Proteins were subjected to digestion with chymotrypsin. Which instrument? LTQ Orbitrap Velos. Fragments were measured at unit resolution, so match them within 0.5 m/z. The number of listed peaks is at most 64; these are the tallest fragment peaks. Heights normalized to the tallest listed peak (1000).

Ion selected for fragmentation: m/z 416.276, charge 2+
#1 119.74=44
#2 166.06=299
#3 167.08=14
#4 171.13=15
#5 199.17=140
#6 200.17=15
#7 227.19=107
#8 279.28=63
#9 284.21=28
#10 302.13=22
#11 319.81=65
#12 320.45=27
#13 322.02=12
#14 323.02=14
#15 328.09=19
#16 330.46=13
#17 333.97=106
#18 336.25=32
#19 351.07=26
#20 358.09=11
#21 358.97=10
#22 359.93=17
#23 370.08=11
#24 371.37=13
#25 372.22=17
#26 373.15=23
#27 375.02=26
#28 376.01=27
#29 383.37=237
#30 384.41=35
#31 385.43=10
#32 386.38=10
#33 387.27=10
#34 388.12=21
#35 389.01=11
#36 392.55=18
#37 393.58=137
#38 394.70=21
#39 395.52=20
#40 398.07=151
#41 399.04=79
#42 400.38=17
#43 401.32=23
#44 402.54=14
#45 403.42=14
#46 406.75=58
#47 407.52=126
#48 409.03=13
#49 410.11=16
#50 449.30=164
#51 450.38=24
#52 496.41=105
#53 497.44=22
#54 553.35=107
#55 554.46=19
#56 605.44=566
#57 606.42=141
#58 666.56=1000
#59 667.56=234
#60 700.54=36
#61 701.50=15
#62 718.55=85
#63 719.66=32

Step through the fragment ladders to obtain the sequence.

Precursor (2+) at m/z 416.276: neutral mass 830.537 Da.

Here is the y series, read from the C-terminus and starting from water plus a proton (19.018):
y1 166.06: +147.04 = F
y2 279.28: +113.22 = L/I
y3 336.25: +56.97 = G
y4 449.30: +113.05 = L/I
y5 605.44: +156.14 = R
y6 718.55: +113.11 = L/I
Going from the last y ion to the whole peptide (MH+): 112.99 = L/I

Starting from a proton (1.007), the b series reads from the N-terminus:
b2 227.19: +226.18 = a gap (could be E + P, or L/I + L/I, in either order)
b3 383.37: +156.18 = R
b4 496.41: +113.04 = L/I
b5 553.35: +56.94 = G
b6 666.56: +113.21 = L/I
Difference between MH+ less water and the last b ion: 146.97 = F

The peptide comes out as LLRIGLF, calculated mass 830.538 Da. Telling L from I takes more than these masses.

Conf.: 98%
Labelled peaks: y1 166.06, a2 199.17, b2 227.19, y2 279.28, b6^2 333.97, y3 336.25, b3 383.37, b3 M+1 384.41, parent-H2O^2 407.52, y4 449.30, y4 M+1 450.38, b4 496.41, b4 M+1 497.44, b5 553.35, b5 M+1 554.46, y5 605.44, y5 M+1 606.42, b6 666.56, b6 M+1 667.56, y6-H2O 700.54, y6 718.55, y6 M+1 719.66